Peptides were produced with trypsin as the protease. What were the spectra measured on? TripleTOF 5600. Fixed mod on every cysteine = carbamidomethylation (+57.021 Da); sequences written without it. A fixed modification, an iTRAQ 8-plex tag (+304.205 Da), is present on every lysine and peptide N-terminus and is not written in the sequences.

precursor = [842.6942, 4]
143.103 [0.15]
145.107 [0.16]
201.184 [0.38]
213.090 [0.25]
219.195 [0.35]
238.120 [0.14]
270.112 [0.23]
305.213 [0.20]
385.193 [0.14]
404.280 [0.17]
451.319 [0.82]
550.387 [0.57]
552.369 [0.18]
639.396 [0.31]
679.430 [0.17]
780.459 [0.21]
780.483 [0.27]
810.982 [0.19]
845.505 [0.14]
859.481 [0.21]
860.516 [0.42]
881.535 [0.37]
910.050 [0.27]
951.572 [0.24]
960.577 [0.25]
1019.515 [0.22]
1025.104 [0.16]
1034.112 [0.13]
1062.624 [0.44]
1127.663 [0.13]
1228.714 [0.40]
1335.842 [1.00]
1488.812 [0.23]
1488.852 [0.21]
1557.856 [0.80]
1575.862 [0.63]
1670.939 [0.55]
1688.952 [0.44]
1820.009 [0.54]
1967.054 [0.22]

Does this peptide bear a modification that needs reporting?
Nope.

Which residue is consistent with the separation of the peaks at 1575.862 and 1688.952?
The observed gap, 113.090, agrees with the residue mass of leucine or isoleucine (L/I), 113.084.

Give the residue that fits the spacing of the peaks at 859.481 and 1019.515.
The match is cysteine (C) with carbamidomethylation: gap 160.034, residue mass 160.031.

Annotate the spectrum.
451.319 -> y1 +K; 552.369 -> y2 +T; 639.396 -> y3 +S; 859.481 -> y5 +GY; 1019.515 -> y6 +C; 1127.663 -> b5; 1228.714 -> b6 +T; 1488.812 -> b8 +PY; 1575.862 -> b9 +S; 1688.952 -> b10 +I; 1820.009 -> b11 +M; 1967.054 -> b12 +F; 1557.856 -> b9-18; 1670.939 -> b10-18; 305.213 -> intact tag

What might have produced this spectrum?
- KFGGETPYSIMFGPDICGYSTK, probability 0.99

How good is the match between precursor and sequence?
Error +2.4 ppm vs. calculated m/z 842.6922.